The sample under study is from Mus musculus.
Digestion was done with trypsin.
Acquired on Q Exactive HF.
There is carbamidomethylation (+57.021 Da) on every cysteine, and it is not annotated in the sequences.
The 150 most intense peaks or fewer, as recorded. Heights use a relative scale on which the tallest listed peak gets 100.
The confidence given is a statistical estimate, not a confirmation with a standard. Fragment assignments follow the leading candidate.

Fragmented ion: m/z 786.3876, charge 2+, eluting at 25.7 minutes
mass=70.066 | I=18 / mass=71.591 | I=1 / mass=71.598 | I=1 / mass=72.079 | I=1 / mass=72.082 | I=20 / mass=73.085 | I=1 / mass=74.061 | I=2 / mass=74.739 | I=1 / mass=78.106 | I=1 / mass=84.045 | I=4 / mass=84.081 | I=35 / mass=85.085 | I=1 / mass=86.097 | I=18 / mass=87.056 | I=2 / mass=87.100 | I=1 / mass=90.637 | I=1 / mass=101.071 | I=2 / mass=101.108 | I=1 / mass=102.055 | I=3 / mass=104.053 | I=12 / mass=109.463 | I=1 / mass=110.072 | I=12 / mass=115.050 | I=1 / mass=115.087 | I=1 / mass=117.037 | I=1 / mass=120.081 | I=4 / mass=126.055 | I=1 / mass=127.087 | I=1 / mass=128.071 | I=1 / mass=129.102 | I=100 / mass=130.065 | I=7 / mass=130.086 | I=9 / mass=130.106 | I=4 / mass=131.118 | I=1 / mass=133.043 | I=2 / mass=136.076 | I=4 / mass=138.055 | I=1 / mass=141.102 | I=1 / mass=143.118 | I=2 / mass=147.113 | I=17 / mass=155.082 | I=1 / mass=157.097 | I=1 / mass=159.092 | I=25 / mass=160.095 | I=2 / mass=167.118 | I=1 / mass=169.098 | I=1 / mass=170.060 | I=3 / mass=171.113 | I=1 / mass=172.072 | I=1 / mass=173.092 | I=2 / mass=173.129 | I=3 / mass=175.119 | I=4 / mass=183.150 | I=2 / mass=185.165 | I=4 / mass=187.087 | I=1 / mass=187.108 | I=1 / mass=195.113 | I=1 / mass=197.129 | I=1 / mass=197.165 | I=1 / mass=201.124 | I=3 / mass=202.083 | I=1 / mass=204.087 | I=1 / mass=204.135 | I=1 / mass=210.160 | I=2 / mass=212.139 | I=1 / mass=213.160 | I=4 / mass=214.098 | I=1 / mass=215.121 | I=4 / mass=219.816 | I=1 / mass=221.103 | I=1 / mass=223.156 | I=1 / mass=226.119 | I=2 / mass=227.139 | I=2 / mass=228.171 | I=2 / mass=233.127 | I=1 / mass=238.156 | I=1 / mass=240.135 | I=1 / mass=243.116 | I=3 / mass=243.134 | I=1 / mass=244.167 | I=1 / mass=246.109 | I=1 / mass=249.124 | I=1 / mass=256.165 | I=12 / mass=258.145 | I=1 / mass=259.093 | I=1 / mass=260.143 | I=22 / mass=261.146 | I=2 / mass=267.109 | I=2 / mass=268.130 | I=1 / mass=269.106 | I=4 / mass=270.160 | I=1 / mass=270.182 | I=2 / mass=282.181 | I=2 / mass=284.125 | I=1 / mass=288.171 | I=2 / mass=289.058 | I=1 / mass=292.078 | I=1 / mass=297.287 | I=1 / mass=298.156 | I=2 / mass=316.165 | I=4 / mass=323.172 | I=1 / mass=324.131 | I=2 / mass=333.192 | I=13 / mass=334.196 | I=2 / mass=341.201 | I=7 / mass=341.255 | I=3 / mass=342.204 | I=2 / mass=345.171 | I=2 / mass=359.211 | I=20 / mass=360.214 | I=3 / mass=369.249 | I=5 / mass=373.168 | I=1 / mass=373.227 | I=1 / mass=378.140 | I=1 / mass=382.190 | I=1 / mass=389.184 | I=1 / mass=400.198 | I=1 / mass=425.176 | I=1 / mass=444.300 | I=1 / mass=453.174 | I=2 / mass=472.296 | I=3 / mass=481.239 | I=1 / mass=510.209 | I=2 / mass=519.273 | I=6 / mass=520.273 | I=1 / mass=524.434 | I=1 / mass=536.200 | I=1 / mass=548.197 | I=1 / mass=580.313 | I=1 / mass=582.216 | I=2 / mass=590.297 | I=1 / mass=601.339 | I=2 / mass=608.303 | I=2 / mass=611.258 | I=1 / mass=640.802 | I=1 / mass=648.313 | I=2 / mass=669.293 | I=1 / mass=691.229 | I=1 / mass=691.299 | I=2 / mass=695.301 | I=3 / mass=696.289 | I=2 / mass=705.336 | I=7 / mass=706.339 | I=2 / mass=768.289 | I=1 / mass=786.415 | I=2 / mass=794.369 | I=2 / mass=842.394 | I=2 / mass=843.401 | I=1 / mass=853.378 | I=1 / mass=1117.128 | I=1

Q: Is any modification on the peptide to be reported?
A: No, none to report.

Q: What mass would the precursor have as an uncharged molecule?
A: First m/z − 1.00728, then × 2: 1570.761 Da.

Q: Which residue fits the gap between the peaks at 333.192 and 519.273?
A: The gap is 186.081, which matches tryptophan (W), residue mass 186.079.

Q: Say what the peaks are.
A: 147.113 y1, 333.192 y2, 519.273 y3, 648.313 y4, 705.336 y5, 842.394 y6, 260.143 b2, 359.211 b3, 472.296 b4, 601.339 b5, 129.102 y1-H2O, 130.086 y1-NH3, 316.165 y2-NH3, 243.116 b2-NH3, 341.201 b3-H2O, 444.300 a4, 324.131 int EHG, 341.255 int KVL, 342.204 int VLE, 453.174 int EEHG, 510.209 int HGEW, 72.082 imm V, 84.045 imm E-H2O, 84.081 imm K-NH3, 86.097 imm L/I, 101.108 imm K, 102.055 imm E, 104.053 imm M, 110.072 imm H, 159.092 imm W, 73.085 imm V isotope, 85.085 imm K-NH3 isotope, 87.100 imm L/I isotope, 130.106 y1-H2O isotope, 160.095 imm W isotope, 261.146 b2 isotope, 334.196 y2 isotope, 360.214 b3 isotope, 520.273 y3 isotope, 706.339 y5 isotope, 843.401 y6 isotope

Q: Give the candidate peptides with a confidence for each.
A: MKVLEEHGEWWK
Estimated probability: 0.99
Next best: nothing close

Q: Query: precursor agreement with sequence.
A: Calc. m/z 786.3874, error +0.3 ppm.

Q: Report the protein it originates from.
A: Tyrosine-protein kinase Lyn (Lyn, P25911), residues 90 to 101.

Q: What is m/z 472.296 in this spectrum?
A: It is b4 at m/z 472.296: the first 4 residues (MKVL), charge 1+.

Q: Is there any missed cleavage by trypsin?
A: 1 missed: after K2.